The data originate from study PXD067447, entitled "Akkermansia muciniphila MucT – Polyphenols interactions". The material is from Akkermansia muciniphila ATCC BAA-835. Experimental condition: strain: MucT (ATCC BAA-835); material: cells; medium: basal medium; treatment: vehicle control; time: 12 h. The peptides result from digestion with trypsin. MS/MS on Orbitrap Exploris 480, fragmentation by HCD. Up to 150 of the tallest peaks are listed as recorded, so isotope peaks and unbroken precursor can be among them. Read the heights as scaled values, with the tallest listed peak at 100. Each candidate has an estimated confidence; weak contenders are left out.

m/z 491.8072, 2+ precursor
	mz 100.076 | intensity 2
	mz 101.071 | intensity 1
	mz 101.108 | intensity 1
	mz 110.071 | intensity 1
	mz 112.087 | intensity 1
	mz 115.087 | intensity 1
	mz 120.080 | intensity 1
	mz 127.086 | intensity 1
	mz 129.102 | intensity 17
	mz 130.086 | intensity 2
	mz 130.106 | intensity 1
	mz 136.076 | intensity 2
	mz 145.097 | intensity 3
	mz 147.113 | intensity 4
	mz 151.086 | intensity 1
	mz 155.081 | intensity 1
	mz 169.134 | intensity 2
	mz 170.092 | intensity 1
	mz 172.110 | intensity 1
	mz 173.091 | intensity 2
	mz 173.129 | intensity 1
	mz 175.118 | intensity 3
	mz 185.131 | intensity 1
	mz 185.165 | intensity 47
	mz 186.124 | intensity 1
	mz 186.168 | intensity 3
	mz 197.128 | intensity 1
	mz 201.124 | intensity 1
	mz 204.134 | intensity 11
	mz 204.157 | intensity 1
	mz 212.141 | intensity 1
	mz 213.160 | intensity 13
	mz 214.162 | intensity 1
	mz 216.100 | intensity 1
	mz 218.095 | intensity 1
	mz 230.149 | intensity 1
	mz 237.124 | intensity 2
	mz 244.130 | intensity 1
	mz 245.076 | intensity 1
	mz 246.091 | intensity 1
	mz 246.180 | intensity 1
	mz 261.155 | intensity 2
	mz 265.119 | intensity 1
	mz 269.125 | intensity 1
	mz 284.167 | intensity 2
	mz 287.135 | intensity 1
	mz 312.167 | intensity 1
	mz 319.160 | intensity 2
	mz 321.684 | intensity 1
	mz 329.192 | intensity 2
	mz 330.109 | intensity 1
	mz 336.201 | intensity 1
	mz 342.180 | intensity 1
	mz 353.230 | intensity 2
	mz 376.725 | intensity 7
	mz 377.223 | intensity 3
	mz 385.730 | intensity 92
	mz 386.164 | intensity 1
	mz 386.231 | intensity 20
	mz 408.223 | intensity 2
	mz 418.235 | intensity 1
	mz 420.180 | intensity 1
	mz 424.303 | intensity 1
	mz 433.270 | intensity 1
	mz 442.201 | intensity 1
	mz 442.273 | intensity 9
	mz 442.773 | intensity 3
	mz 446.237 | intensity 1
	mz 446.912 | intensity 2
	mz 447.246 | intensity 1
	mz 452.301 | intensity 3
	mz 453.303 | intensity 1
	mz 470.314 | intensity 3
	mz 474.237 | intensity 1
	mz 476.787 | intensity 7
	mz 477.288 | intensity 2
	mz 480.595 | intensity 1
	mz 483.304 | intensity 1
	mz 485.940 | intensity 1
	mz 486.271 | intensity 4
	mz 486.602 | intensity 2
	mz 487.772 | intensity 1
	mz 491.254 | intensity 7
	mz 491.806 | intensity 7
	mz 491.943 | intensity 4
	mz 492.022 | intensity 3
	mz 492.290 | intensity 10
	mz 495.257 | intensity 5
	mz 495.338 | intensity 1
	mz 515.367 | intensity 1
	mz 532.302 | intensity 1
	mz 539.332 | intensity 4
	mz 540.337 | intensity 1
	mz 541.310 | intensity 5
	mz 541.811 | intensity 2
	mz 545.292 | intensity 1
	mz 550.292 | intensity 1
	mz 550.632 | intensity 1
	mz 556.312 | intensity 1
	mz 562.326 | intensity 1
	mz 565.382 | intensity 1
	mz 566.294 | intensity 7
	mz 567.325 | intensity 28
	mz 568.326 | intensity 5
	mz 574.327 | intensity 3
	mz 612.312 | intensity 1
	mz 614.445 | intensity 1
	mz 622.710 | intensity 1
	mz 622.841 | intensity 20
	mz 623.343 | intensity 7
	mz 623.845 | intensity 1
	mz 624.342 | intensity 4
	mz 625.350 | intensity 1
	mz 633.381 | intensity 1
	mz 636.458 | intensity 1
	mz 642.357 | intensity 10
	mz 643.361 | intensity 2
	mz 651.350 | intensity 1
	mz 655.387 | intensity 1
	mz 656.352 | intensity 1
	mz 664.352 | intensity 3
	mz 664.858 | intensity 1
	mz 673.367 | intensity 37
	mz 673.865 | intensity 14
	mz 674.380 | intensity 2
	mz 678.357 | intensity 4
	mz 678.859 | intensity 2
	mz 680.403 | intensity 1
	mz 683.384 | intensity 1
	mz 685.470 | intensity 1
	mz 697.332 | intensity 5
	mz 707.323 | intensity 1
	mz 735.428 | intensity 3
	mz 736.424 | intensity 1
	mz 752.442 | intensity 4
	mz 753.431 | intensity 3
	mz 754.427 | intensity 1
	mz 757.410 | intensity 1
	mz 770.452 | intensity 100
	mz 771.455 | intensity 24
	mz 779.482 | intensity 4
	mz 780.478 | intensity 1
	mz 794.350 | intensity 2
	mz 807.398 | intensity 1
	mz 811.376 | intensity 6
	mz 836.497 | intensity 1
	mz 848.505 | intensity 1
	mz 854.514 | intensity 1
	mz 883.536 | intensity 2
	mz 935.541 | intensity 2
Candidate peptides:
1. VLPVRVN[Deamidated]GK (high)
Mods: deamidation on N7 | Molecular formula: C44H79N13O12 | Mass error: +2.8 ppm | Matched intensity: 60% | Backbone bonds with an ion: 7 of 8 | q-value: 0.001 | Observed mass: 981.600 Da | Order not shown by the fragments: P3-V4
Interpreted peaks:
- 770.452: y7
- 385.730: y7^2
- 185.165: a2
- 567.325: internal PVRVN[Deamidated]
- 771.455: y7 13C
- 386.231: y7^2 13C
- 129.102: y1-H2O
- 213.160: b2
- 204.134: y2
- 442.273: y8^2
- 491.806: precursor^2
- 568.326: internal PVRVN[Deamidated] 13C
- 779.482: b7
- 624.342: internal PVRVN[Deamidated]G
- 147.113: y1
- 574.327: y5
- 753.431: y7-NH3
- 442.773: y8^2 13C
- 186.168: a2 13C
- 452.301: internal PVRV
- 883.536: y8
- 319.160: y3
- 130.086: y1-NH3
- 353.230: internal PVR
- 169.134: internal PV-CO
- 186.124: y2-H2O
- 836.497: b8
- 754.427: y7-NH3 13C
- 625.350: internal PVRVN[Deamidated]G 13C
- 565.382: b5
- 101.108: imm K
- 214.162: b2 13C
- 112.087: imm R-NH3
- 453.303: internal PVRV 13C
- 197.128: internal PV
- 130.106: y1-H2O 13C